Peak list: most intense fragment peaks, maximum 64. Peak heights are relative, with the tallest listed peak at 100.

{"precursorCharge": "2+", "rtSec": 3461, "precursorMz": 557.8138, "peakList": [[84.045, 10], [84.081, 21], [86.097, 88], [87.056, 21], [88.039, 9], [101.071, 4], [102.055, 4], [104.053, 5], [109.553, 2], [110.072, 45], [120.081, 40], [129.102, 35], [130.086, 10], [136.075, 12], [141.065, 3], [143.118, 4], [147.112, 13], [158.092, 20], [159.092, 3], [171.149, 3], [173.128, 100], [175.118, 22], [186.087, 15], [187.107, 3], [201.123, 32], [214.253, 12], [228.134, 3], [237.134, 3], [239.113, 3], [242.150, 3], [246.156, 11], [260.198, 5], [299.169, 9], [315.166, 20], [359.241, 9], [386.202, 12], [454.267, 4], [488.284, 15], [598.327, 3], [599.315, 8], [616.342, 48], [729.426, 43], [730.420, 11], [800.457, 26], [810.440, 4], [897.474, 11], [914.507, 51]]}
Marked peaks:
- imm E-H2O, 84.045
- imm L/I, 86.097
- imm N, 87.056
- imm Q, 101.071
- imm E, 102.055
- y1-NH3, 158.092
- a2, 173.128
- y1, 175.118
- internal NA, 186.087
- b2, 201.123
- internal LN, 228.134
- internal LQ, 242.150
- y2, 246.156
- internal LNA, 299.169
- b3, 315.166
- y3, 359.241
- b4, 386.202
- y4, 488.284
- y5-H2O, 598.327
- y5-NH3, 599.315
- y5, 616.342
- y6, 729.426
- y7, 800.457
- y8-NH3, 897.474
- y8, 914.507
Proposed peptide: SLNALQEIAR (confident)
Modified residues: none | Elemental formula: C47H83N15O16 | Calculated mass: 1113.6142 Da | Error: -1.1 ppm | Cleavages seen: 8 of 9 | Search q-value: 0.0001

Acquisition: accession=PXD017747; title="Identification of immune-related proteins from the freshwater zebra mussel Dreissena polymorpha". The biological source of the sample is Dreissena polymorpha. Enzyme: trypsin. Instrument used: Q Exactive HF.